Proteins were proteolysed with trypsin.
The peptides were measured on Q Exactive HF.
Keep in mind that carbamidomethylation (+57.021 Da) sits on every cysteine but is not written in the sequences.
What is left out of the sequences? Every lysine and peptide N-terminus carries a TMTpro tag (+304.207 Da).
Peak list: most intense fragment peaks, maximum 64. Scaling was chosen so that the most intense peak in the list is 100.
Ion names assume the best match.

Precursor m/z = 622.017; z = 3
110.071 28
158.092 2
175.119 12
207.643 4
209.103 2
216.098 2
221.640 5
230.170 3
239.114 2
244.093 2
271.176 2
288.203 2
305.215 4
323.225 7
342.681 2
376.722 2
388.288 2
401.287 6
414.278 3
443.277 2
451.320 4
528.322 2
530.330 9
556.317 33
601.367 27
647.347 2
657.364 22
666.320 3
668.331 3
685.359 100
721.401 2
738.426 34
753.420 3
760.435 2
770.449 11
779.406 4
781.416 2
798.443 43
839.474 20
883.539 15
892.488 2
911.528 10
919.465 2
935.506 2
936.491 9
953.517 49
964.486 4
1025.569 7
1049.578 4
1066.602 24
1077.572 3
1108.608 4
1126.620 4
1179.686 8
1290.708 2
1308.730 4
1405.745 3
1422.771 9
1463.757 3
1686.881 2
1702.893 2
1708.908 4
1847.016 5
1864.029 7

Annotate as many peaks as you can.
b3 at 685.359, y8 at 953.517, b4 at 798.443, y6 at 738.426, b2 at 556.317, imm(H) at 110.071, y5 at 601.367, y9 at 1066.602, a3 at 657.364, y7 at 839.474, a5 at 883.539, y1 at 175.119, a4 at 770.449, b5 at 911.528, y8-NH3 at 936.491, y4 at 530.330, y12 at 1422.771, y10 at 1179.686, b6 at 1025.569, prec at 1864.029, y3 at 401.287, b1²⁺ at 221.640, y9-NH3 at 1049.578, b7 at 1126.620, b7-H2O at 1108.608, intact tag at 305.215, y11 at 1308.730, a1 at 414.278, b10 at 1463.757, b3-NH3 at 668.331, y12-NH3 at 1405.745, a2 at 528.322, b4-NH3 at 781.416, NE internal at 244.093, TH internal at 239.114, y11-H2O at 1290.708, NT internal at 216.098, y2 at 288.203, y8-H2O at 935.506, y6-NH3 at 721.401, y2-NH3 at 271.176, y1-NH3 at 158.092, HA internal at 209.103

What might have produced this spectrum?
1) HNELINTHAELLR [99%]

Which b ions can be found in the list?
b1, b2, b3, b4, b5, b6, b7 and b10.

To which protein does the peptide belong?
Huntingtin-interacting protein 1-related protein (Hip1r, Q99PW9), residues 467 to 479 (other genes whose proteins hold it: 1).

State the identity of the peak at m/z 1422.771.
It is y12 at m/z 1422.771: the last 12 residues (NELINTHAELLR), charge 1+.